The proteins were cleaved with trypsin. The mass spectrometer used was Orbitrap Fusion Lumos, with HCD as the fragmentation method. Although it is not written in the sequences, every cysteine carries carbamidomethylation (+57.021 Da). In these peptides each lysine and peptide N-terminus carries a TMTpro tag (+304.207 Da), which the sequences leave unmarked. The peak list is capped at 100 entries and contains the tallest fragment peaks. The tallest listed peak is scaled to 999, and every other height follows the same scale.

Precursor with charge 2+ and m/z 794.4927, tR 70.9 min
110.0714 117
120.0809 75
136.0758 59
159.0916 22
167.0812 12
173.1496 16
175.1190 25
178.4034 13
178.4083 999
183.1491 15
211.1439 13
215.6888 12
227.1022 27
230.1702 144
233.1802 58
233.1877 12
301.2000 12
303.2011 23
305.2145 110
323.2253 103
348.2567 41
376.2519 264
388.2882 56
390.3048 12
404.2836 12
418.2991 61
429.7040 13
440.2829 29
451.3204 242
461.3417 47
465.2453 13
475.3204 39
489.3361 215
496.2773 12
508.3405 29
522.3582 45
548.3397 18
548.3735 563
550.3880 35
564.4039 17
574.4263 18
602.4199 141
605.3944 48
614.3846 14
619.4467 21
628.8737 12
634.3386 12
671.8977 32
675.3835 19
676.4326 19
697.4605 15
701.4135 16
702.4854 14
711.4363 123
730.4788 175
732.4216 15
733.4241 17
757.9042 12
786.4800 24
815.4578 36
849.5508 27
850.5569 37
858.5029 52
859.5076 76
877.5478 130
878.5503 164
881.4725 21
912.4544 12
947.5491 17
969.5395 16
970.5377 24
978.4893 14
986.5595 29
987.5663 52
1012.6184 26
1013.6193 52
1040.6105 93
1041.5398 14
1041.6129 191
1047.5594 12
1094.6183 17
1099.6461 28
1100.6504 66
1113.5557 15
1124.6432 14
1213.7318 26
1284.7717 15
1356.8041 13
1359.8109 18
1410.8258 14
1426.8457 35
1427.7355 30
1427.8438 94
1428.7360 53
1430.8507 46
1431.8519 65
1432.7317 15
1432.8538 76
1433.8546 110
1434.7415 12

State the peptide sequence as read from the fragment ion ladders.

The 2+ precursor ion, m/z 794.4927, has neutral mass 1586.971 Da.

y ions read from the C-terminal end; the starting point is water plus a proton (19.018):
y1 451.3204: +432.3026 = K(+304.21)
y2 548.3735: +97.0531 = P
y3 711.4363: +163.0628 = Y
y4 858.5029: +147.0666 = F
y5 986.5595: +128.0566 = Q
y6 1099.6461: +113.0866 = L/I
MH+ minus the last y ion: 488.33 = a gap consistent with A + L/I, after taking off the terminal +304.21

b ladder as read from the N-terminus, with a proton (1.007) as the base:
b1 376.2519: +375.2446 = A with the terminal +304.21
b2 489.3361: +113.0842 = L/I
b3 602.4199: +113.0838 = L/I
b4 730.4788: +128.0589 = Q
b5 877.5478: +147.0690 = F
b6 1040.6105: +163.0627 = Y
Taking water and the last b ion from MH+ leaves 529.36 = a gap consistent with K(+304.21) + P

The peptide in the match is AILQFYPK, at 1586.968 Da by calculation. The mass differences alone cannot distinguish L from I.

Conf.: 0.99
Assignments:
ion	m/z
F immonium	120.0809
Y immonium	136.0758
tag ion	305.2145
a1	348.2567
b1	376.2519
y1	451.3204
a2	461.3417
b2	489.3361
y2	548.3735
a3	574.4263
b3	602.4199
a4	702.4854
y3	711.4363
b4	730.4788
a5	849.5508
y4	858.5029
b5	877.5478
y5-NH3	969.5395
y5	986.5595
a6	1012.6184
b6	1040.6105
y6	1099.6461